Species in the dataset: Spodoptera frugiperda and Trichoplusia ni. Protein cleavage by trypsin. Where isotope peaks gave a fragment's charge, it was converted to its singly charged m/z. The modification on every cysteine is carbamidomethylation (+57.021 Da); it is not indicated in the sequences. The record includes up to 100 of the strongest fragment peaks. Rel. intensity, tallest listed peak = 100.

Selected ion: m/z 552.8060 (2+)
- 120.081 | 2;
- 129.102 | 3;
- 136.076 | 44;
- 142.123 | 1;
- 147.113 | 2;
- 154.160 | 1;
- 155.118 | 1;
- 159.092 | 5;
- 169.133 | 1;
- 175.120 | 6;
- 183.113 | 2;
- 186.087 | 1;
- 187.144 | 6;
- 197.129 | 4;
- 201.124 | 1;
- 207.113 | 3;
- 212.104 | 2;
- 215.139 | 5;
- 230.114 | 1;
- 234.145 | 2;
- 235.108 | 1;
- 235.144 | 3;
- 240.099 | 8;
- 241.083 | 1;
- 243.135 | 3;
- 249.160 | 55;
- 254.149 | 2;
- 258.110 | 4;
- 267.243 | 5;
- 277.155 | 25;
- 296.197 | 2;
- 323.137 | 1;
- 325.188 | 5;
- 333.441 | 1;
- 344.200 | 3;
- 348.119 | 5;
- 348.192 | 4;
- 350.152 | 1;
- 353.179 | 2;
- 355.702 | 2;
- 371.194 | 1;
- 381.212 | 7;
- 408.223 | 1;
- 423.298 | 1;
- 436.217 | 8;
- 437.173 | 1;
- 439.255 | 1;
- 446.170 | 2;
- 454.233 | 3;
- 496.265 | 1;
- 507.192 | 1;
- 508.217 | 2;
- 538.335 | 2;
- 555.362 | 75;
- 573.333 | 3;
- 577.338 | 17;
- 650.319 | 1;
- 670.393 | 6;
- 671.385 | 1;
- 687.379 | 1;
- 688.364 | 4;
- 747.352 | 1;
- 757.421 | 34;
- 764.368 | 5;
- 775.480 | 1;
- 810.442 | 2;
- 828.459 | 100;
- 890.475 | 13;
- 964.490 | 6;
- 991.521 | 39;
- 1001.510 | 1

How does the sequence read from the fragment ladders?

Precursor at m/z 552.8060 and 2+, hence neutral mass 1103.597 Da.

y ladder from the C-terminus, baseline water + proton = 19.018:
y1 175.120: +156.102 = R
y? 555.362: +380.242 = a gap, left open
y? 670.393: +115.031 = D
y? 757.421: +87.028 = S
y? 828.459: +71.038 = A
y? 991.521: +163.062 = Y
MH+ exceeds the last y ion by 113.08, corresponding to L/I

With a proton (1.007) as the starting point, the b ladder from the N-terminus reads:
b2 277.155: +276.148 = a gap (could be L/I + Y, in either order)
b3 348.192: +71.037 = A

Together the steps give LYASD<380.242>R, with each open stretch written as its mass. I and L are not distinguished.

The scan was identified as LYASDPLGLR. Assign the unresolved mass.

380.242: PLGL, 380.242 by calculation
The whole peptide comes to 1103.598 Da, against 1103.597 measured.

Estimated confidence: very strong, 99%
Ions assigned:
- 136.076: Y immonium
- 175.120: y1
- 207.113: internal YA-CO
- 235.108: internal YA
- 249.160: a2
- 277.155: b2
- 348.192: b3
- 496.265: y9++
- 538.335: y5-NH3
- 555.362: y5
- 670.393: y6
- 757.421: y7
- 810.442: y8-H2O
- 828.459: y8
- 991.521: y9